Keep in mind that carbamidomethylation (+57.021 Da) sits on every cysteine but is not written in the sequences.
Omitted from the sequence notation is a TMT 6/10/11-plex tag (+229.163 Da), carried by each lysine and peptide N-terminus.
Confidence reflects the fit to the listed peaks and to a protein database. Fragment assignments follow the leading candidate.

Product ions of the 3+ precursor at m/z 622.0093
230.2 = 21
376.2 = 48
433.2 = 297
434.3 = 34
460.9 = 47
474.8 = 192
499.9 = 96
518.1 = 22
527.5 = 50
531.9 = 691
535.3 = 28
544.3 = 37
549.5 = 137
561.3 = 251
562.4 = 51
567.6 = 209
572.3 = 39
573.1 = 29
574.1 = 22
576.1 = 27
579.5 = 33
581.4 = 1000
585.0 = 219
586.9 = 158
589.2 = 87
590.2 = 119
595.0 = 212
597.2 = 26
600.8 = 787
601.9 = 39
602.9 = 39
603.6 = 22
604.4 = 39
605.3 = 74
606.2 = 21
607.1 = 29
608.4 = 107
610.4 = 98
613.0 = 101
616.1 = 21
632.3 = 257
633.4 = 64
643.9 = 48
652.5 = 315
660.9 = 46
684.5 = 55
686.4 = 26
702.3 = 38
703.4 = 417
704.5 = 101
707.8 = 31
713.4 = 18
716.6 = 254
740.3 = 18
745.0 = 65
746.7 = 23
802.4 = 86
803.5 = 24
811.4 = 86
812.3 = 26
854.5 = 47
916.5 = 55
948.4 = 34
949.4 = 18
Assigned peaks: y1 (376.2); y2 (433.2); y2 M+1 (434.3); b6++ (474.8); y8++ (527.5); b7++ (531.9); y3-NH3 (544.3); y3 (561.3); y3 M+1 (562.4); b8++ (581.4); y4 (632.3); y4 M+1 (633.4); b10++ (652.5); y5-NH3 (686.4); y5 (703.4); y5 M+1 (704.5); b11++ (716.6); b4 (740.3); y6 (802.4); y6 M+1 (803.5); b5 (811.4); b5 M+1 (812.3); y7 (916.5); b6 (948.4); b6 M+1 (949.4)
Proposed peptide: M(ox)ISYAHNVAAQGK, near certain
PTMs: oxidation on M1
Elemental formula: C76[13C]8H136N20[15N]2O23S
Mass error: -1.0 ppm
Share of listed intensity explained: 57%
Cleavages seen: 9 of 12
Species: Homo sapiens
Specificity: one end was not made by the enzyme
Order not shown by the fragments: M1-Y4

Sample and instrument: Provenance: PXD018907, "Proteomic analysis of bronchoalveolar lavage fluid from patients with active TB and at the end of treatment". The sample analysed here came from Homo sapiens. Sample details: material: bronchoalveolar lavage fluid supernatant; mixed groups: active TB pretreatment and end of treatment in one TMT set; extract: albumin and IgG depleted, C18 StageTip fractionated peptides; fraction: fraction 6. The protein sample was treated with trypsin for digestion. MS instrument: Orbitrap Fusion Lumos | fragmentation: CID. Fragment m/z values are accurate only to about 0.5.